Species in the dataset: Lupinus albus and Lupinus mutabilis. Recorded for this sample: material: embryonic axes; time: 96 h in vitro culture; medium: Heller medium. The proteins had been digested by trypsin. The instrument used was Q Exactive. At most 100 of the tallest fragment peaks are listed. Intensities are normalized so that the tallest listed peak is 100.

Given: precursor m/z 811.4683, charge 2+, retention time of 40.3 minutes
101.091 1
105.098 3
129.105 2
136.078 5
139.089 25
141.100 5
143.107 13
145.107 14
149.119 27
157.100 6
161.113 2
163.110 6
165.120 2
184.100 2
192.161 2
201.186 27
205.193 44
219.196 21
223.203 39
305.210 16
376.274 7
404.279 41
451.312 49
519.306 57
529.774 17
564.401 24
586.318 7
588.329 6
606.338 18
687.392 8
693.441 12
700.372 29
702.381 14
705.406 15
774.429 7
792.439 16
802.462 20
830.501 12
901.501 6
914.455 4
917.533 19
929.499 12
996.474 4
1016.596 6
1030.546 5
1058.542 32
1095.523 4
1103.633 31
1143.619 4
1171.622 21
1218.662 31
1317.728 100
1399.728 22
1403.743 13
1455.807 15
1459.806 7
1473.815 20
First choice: (itraq8)-VDSVSHEIK(itraq8)
Certainty: confident, 99%
Modified residues: an iTRAQ 8-plex tag on the N-terminus and an iTRAQ 8-plex tag on K9
Elemental formula: C57[13C]14H120N18[15N]2O22
Monoisotopic mass: 1620.9296 Da
Share of listed intensity explained: 50%
Precursor neutral mass: 1620.922 Da
Residues the ladder does not order: none
Explained peaks: 519.306 b2, 451.312 y1, 404.279 b1, 1058.542 b7, 1103.633 y7, 1218.662 y8, 564.401 y2, 1171.622 b8, 802.462 precursor-H2O++, 917.533 y5, 606.338 b3, 529.774 b7++, 305.210 intact tag, 792.439 b5, 705.406 b4, 830.501 y4, 929.499 b6, 693.441 y3, 687.392 b4-H2O, 774.429 b5-H2O, 586.318 b8++, 1016.596 y6, 588.329 b3-H2O, 901.501 a6, 1030.546 a7